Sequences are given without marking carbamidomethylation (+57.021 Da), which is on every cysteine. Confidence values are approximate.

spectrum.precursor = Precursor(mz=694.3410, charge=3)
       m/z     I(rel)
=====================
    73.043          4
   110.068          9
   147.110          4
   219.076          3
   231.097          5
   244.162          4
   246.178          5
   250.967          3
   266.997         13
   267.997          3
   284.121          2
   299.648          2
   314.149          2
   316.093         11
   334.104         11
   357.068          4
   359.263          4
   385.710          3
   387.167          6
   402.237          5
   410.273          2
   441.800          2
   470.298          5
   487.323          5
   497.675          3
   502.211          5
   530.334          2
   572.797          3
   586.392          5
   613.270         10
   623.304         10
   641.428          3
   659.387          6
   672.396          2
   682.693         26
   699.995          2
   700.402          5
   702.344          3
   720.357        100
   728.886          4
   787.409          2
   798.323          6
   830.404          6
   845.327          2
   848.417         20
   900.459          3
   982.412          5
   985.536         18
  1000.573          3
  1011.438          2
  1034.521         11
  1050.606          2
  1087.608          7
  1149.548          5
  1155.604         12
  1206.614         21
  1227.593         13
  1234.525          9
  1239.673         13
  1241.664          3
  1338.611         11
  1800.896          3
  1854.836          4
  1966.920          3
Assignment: ILHHNTDQVELVGGQSAPK plus a calcium ion in place of two protons (+37.947 Da), site not determined
How sure: 0.40
Labelled peaks: 244.162 (y2), 402.237 (y4), 985.536 (y10), 1854.836 (y17), 613.270 (b10^2), 1338.611 (b11)

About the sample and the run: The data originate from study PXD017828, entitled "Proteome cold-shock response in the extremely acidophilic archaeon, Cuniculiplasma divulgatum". The sample originates from Cuniculiplasma divulgatum. Sample details: strain: S5 (JCM 30642T); material: cells; medium: modified DSMZ medium 88. The enzyme used for digestion was trypsin.